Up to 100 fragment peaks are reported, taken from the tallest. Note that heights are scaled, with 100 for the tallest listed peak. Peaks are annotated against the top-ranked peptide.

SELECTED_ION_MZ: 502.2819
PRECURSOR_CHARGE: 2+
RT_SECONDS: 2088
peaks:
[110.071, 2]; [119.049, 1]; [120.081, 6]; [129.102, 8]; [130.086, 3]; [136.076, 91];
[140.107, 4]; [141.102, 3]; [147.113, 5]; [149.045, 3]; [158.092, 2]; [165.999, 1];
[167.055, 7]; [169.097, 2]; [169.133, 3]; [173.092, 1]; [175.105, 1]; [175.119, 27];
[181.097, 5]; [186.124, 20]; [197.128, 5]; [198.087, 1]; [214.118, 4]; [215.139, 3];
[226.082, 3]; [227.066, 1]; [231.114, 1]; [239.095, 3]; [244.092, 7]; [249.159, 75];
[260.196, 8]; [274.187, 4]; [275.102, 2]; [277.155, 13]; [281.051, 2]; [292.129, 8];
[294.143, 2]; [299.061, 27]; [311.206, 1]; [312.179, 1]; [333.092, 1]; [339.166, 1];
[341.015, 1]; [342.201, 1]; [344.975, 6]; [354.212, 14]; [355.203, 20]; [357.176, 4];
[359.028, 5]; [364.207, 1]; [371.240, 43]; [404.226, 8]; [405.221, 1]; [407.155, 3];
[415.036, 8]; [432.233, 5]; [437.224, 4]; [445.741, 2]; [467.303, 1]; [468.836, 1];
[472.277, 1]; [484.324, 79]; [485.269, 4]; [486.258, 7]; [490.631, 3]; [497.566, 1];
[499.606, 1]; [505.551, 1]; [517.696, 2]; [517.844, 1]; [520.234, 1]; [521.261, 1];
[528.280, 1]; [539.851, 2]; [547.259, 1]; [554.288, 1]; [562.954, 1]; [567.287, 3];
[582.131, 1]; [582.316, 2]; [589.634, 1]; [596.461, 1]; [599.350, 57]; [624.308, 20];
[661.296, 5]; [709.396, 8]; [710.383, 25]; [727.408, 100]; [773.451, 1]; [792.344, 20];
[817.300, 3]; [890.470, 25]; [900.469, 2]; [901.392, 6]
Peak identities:
| m/z | ion |
|---|---|
| 175.119 | y1 |
| 274.187 | y2 |
| 371.240 | y3 |
| 484.324 | y4 |
| 599.350 | y5 |
| 727.408 | y6 |
| 364.207 | y6++ |
| 890.470 | y7 |
| 445.741 | y7++ |
| 277.155 | b2 |
| 520.234 | b4 |
| 158.092 | y1-NH3 |
| 354.212 | y3-NH3 |
| 709.396 | y6-H2O |
| 710.383 | y6-NH3 |
| 355.203 | y6-H2O++ |
| 437.224 | y7-NH3++ |
| 249.159 | a2 |
| 169.133 | PV-CO internal |
| 197.128 | PV internal |
| 244.092 | QD internal |
| 292.129 | YQ internal |
| 357.176 | QDL internal |
| 407.155 | YQD internal |
| 136.076 | Imm-Y |
Suggested sequence: LYQDLPVR 99%
Chemical formula: C46H74N12O13
Theoretical neutral mass: 1002.5498 Da
Bonds covered: 7 of 7
Protein match: Beta-defensin 104 (DEFB104A, Q8WTQ1)
Neutral mass: 1002.549 Da
Residues the ladder does not order: none

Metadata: Source species: Homo sapiens. The method of fragmentation was HCD.